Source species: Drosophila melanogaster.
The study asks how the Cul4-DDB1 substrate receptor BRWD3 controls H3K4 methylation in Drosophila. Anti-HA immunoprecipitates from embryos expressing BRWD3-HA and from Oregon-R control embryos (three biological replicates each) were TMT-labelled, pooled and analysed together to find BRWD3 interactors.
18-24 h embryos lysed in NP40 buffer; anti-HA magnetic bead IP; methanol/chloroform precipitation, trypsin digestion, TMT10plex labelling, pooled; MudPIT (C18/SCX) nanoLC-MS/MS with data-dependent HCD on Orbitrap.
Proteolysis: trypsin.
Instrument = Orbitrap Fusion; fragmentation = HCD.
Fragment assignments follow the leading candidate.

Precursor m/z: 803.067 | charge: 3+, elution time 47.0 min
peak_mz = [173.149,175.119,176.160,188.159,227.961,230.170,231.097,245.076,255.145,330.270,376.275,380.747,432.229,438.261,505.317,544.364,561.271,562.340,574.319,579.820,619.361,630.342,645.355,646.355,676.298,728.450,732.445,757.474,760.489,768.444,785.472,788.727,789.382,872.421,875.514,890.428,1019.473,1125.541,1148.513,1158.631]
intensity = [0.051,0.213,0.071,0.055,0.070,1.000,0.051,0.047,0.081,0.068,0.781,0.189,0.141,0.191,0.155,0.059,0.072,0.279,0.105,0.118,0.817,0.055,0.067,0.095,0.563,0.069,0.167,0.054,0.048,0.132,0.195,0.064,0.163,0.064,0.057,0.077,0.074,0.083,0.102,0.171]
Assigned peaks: 175.12 (y1), 230.17 (cleaved tag), 380.75 (y4++), 432.23 (b2), 438.26 (y5++), 561.27 (b3), 579.82 (y8++), 630.34 (y9++), 676.30 (b4), 760.49 (y4), 789.38 (b5), 872.42 (b6-H2O), 875.51 (y5), 890.43 (b6), 1019.47 (b7), 1148.51 (b8), 1158.63 (y8)
Possible peptides:
1. [+229.1629]-SDEDITEETPADDK[+229.1629]VER: almost certain, 99%
Mods: a TMT 6/10/11-plex tag on the N-terminus and a TMT 6/10/11-plex tag on K14 | Molecular formula: C94[13C]8H165N23[15N]2O41 | Calculated mass: 2406.1804 Da | Cleavages seen: 11 of 16 | Protein: 26S proteasome non-ATPase regulatory subunit 1 (Rpn2, Q9V3P6) | Location: 305-321 | Organism: Drosophila melanogaster | Observed mass: 2406.179 Da | Order not shown by the fragments: S1-D2, P10-D12, K14-E16